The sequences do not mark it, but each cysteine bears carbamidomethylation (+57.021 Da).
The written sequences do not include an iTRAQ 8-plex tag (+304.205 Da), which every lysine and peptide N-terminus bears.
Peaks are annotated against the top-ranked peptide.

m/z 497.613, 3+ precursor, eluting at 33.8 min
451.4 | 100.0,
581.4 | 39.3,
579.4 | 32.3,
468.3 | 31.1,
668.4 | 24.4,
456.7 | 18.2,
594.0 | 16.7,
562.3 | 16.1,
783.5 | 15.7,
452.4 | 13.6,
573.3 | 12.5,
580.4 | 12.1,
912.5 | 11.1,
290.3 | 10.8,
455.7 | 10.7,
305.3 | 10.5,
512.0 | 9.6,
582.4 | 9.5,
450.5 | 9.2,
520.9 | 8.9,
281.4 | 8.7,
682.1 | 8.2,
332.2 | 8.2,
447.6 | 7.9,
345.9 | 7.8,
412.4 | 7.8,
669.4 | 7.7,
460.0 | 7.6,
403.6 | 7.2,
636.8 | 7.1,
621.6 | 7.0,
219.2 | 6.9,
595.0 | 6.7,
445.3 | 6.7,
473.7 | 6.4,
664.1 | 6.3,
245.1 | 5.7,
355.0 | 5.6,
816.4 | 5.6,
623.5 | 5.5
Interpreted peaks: 451.4 (y1) | 581.4 (b2) | 579.4 (y2) | 468.3 (b1) | 668.4 (b3) | 456.7 (b5²⁺) | 562.3 (y2-NH3) | 783.5 (b4) | 452.4 (y1 13C) | 580.4 (y2 13C) | 912.5 (b5) | 290.3 (y2²⁺) | 455.7 (y5²⁺) | 582.4 (b2 13C) | 520.9 (b6²⁺) | 412.4 (y4²⁺) | 669.4 (b3 13C) | 355.0 (y3²⁺)
What it could be:
- YLSDEQK, probability 99%
PTMs: only the fixed ones | Elemental formula: C52[13C]14H107N15[15N]2O21 | Calculated monoisotopic mass: 1489.8238 Da | Measured neutral mass: 1489.817 Da | Residues whose order the peaks leave open: none

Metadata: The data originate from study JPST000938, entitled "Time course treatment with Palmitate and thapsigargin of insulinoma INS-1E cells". Material from Rattus rattus was analysed. Experimental condition: material: INS-1E insulinoma cells; strain: INS-1E. The protein sample was treated with trypsin for digestion. Precursors were fragmented using CID; instrument: LTQ Orbitrap Velos. Fragment m/z values are accurate only to about 0.5.